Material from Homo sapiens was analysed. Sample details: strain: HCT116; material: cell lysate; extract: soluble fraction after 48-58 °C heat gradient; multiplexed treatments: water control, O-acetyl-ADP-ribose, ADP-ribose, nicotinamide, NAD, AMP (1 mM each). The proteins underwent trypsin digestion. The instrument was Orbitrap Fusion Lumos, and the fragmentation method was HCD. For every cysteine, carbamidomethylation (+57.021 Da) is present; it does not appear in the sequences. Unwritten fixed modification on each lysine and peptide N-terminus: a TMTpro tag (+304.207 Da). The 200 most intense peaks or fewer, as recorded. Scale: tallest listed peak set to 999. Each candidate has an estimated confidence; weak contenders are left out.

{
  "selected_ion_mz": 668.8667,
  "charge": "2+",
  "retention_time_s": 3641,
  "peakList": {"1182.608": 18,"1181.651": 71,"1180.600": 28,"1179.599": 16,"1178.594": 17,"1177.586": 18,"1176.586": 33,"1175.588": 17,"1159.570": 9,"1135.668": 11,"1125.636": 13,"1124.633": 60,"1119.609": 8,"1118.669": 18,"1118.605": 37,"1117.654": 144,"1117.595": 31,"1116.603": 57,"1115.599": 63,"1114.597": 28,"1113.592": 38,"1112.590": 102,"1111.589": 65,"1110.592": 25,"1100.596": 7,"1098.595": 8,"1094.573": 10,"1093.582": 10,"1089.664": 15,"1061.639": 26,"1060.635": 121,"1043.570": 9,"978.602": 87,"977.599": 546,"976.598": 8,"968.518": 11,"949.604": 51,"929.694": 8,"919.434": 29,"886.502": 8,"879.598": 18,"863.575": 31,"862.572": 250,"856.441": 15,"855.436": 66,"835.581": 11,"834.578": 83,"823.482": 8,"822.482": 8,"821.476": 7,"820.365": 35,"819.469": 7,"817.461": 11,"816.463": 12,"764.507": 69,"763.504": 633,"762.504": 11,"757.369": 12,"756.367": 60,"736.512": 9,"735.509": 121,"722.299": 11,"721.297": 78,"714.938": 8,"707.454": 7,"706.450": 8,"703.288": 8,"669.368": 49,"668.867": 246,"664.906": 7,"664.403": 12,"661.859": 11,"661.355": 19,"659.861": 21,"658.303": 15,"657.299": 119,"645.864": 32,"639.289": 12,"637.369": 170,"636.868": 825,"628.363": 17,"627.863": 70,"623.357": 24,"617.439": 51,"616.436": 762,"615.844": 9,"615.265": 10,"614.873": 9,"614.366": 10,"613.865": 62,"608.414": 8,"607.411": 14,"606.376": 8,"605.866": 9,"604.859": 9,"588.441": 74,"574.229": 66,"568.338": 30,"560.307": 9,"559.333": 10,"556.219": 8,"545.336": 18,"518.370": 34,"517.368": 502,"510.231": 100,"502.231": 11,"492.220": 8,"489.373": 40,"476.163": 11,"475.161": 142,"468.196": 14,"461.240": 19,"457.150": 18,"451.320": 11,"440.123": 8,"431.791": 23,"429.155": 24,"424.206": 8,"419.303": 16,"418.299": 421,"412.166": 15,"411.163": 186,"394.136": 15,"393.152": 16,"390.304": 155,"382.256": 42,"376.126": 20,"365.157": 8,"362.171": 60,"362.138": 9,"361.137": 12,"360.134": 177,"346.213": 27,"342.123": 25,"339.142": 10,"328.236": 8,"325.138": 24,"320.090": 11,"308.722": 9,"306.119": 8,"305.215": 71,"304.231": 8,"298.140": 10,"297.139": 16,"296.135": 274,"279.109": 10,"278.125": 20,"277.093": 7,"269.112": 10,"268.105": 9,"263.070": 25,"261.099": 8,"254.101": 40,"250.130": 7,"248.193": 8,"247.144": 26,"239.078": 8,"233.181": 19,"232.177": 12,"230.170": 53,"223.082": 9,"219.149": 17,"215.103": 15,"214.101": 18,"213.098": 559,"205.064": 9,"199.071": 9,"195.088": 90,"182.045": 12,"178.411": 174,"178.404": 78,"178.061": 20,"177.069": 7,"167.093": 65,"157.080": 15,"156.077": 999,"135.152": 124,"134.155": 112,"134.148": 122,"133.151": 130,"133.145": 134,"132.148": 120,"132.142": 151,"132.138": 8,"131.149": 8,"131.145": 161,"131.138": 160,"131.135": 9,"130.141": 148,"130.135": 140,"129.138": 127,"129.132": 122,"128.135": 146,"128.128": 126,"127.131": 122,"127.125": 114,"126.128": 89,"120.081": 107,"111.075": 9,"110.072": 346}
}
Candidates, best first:
1) IVVFVDM(ox)GH, 99%
Monoisotopic mass: 1335.7181 Da
Backbone bonds with an ion: 8 of 8
Taxon: Homo sapiens
Cleavage: one end was not made by the enzyme
Ion assignments: 156.077 is y1, 636.868 is p-64^2+, 616.436 is b3, 763.504 is b4, 213.098 is y2, 977.599 is b6, 517.368 is b2, 418.299 is b1, 110.072 is immonium H, 296.135 is y3-64, 862.572 is b5, 668.867 is p^2+, 411.163 is y4-64, 360.134 is y3, 637.369 is p-64^2+ M+1, 131.145 is reporter, 131.138 is reporter, 390.304 is a1, 132.142 is reporter, 130.141 is reporter, 128.135 is reporter, 1117.654 is b8-64, 475.161 is y4, 130.135 is reporter, 133.145 is reporter, 133.151 is reporter, 129.138 is reporter, 128.128 is reporter, 135.152 is reporter, 127.131 is reporter, 129.132 is reporter, 134.148 is reporter, 735.509 is a4, 1060.635 is b7-64, 132.148 is reporter, 657.299 is y6-64, 127.125 is reporter, 134.155 is reporter, 120.081 is immonium F, 510.231 is y5-64, 195.088 is y2-18, 126.128 is reporter, 978.602 is b6 M+1, 834.578 is a5, 721.297 is y6, 588.441 is a3, 305.215 is tag ion, 1181.651 is b8, 764.507 is b4 M+1, 855.436 is y8-64, 574.229 is y5, 362.171 is internal-FVD, 1124.633 is b7, 756.367 is y7-64, 949.604 is a6, 617.439 is b3 M+1, 669.368 is p^2+ M+1, 489.373 is a2, 820.365 is y7, 518.370 is b2 M+1, 863.575 is b5 M+1, 919.434 is y8, 346.213 is internal-VVF, 1061.639 is b7-64 M+1, 247.144 is internal-VF, 342.123 is y3-18, 263.070 is internal-DM(ox), 659.861 is p-18^2+, 461.240 is internal-VFVD, 214.101 is y2 M+1, 457.150 is y4-18, 219.149 is internal-VF-28, 419.303 is b1 M+1, 297.139 is y3-64 M+1, 412.166 is y4-64 M+1, 658.303 is y6-64 M+1, 157.080 is y1 M+1, 215.103 is internal-VD, 856.441 is y8-64 M+1, 1125.636 is b7 M+1, 361.137 is y3 M+1, 757.369 is y7-64 M+1, 476.163 is y4 M+1, 320.090 is internal-DM(ox)G, 835.581 is a5 M+1, 722.299 is y6 M+1, 111.075 is immonium H M+1, 736.512 is a4 M+1, 131.135 is reporter, 362.138 is internal-VDM(ox), 205.064 is internal-M(ox)G, 131.149 is reporter, 703.288 is y6-18, 132.138 is reporter, 556.219 is y5-18, 177.069 is internal-M(ox)G-28